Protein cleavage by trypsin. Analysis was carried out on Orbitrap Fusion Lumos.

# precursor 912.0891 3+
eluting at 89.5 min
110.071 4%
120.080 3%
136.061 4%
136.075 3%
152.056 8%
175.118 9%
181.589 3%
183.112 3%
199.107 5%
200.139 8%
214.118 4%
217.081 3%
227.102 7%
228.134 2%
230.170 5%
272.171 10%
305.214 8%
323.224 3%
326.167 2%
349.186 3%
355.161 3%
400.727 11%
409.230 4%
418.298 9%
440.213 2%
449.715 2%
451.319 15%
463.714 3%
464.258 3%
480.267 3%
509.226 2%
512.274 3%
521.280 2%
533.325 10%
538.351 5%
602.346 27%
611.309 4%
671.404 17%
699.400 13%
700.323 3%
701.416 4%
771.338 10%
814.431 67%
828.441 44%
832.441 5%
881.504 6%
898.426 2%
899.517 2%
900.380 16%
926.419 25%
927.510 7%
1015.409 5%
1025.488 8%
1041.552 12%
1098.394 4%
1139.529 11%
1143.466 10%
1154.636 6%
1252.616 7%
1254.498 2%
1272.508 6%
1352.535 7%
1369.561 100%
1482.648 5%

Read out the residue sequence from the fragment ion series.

The precursor's neutral mass is 2733.245 Da, given m/z 912.0891 and charge 3+.

y series, reading in from the C-terminus, initial value water plus a proton (19.018):
y1 175.118: +156.100 = R
y2 272.171: +97.053 = P
y3 409.230: +137.059 = H
y4 480.267: +71.037 = A
y5 611.309: +131.042 = M
y6 771.338: +160.029 = C(+57.02)
y7 900.380: +129.042 = E
y8 1015.409: +115.029 = D
y9 1143.466: +128.057 = Q
y10 1272.508: +129.042 = E
y11 1369.561: +97.053 = P
y12 1482.648: +113.087 = L/I
From the last y ion up to MH+: 1251.60 = a gap of unknown composition

b ions in order from the N-terminus, measured from a proton (1.007):
b1 418.298: +417.291 = L/I with the terminal +304.21
b2 533.325: +115.027 = D
b3 700.323: +166.998 = S(+79.97)
b5 926.419: +226.096 = a gap consistent with E + P
b6 1025.488: +99.069 = V
b7 1139.529: +114.041 = N
b8 1252.616: +113.087 = L/I

Putting the steps together: (+304.21)-LDS(+79.97)(226.096 Da)VNLLPEQDEC(+57.02)MAHPR. This is not a full sequence. I and L are not distinguished.

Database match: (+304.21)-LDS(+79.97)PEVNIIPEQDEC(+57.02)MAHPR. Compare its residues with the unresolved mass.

PE weighs 226.095, for the gap of 226.096.
Whole peptide: calculated 2733.246 Da, measured 2733.245.

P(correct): 0.99
Labelled peaks: immonium H at 110.071, y1 at 175.118, int(PE-CO) at 199.107, int(NI-CO) at 200.139, int(VN) at 214.118, int(PE) at 227.102, int(NI) at 228.134, y2 at 272.171, intact tag at 305.214, int(PEQ) at 355.161, y3 at 409.230, b1 at 418.298, int(PEVN) at 440.213, y4 at 480.267, b2 at 533.325, b3-H3PO4 at 602.346, y5 at 611.309, b4-H3PO4 at 699.400, b3 at 700.323, y6 at 771.338, b5-H3PO4 at 828.441, a5 at 898.426, y7 at 900.380, b5 at 926.419, b6-H3PO4 at 927.510, y8 at 1015.409, b6 at 1025.488, b7-H3PO4 at 1041.552, b7 at 1139.529, y9 at 1143.466, b8-H3PO4 at 1154.636, b8 at 1252.616, y10-H2O at 1254.498, y10 at 1272.508, y11-NH3 at 1352.535, y11 at 1369.561, y12 at 1482.648